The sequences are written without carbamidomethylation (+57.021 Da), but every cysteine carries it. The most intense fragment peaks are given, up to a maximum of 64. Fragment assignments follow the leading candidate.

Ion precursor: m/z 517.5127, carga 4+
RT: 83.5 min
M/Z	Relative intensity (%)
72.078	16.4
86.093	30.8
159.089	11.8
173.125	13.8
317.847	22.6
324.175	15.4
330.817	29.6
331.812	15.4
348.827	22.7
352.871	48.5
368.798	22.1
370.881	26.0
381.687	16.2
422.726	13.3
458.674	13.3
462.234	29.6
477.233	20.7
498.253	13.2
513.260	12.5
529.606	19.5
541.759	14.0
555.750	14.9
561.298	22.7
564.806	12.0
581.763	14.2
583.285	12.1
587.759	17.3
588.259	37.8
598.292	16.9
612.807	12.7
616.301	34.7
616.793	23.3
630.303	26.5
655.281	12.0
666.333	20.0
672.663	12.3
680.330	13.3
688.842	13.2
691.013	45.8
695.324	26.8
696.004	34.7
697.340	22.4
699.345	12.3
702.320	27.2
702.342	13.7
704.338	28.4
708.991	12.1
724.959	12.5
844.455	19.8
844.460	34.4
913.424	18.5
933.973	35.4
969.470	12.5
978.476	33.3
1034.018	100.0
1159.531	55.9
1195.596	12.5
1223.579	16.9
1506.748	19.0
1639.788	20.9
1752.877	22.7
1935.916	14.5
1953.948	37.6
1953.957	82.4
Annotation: no ion series assigned
Best candidate: none found

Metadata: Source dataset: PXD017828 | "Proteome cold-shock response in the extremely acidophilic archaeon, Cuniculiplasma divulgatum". The sample derives from Cuniculiplasma divulgatum. Sample details: strain: S5 (JCM 30642T); material: cells; medium: modified DSMZ medium 88. The protein sample was treated with trypsin for digestion.